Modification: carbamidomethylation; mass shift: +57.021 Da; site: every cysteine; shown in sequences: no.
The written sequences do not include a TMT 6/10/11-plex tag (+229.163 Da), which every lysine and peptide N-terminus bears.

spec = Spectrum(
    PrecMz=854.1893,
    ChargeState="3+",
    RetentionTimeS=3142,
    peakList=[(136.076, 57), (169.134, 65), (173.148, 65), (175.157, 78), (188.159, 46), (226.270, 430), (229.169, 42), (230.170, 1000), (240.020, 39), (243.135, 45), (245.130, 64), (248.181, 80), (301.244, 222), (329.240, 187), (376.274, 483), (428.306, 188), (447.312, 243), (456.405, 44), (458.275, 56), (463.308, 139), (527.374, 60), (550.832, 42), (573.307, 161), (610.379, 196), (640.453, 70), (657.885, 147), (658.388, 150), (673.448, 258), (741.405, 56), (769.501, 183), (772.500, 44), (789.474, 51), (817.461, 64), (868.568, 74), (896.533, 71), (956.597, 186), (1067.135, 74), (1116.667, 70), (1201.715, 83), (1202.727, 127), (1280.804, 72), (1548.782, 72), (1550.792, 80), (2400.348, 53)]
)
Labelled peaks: 230.17 = intact tag, 301.24 = a1, 329.24 = b1, 376.27 = y1, 428.31 = b2, 463.31 = y2, 527.37 = b3, 640.45 = b4, 673.45 = y4, 769.50 = b5, 772.50 = y5, 868.57 = b6, 896.53 = y14^2+, 956.60 = y7, 1067.14 = y17^2+, 1116.67 = y18^2+, 1280.80 = b9
Proposed sequence: VVVLEVQQRPQVPSVPISK [very high]
Formula: C111[13C]8H204N28[15N]2O31; Theoretical neutral mass: 2559.5518 Da; Precursor error: -2.2 ppm; Intensity explained: 56%; Cleavages seen: 12 of 18; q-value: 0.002; From protein: Ubiquitin carboxyl-terminal hydrolase 19 (USP19, O94966); Location: 772-790; Species: Homo sapiens; Measured neutral mass: 2559.546 Da

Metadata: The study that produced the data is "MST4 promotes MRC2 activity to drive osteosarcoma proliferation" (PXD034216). Organism of origin: Homo sapiens. Sample details: strain: SaOS-2; material: osteosarcoma cells; tmt mix: MST4 overexpression and empty vector control, three replicates each. The protease used was trypsin. Data were collected with HCD fragmentation on Orbitrap Fusion.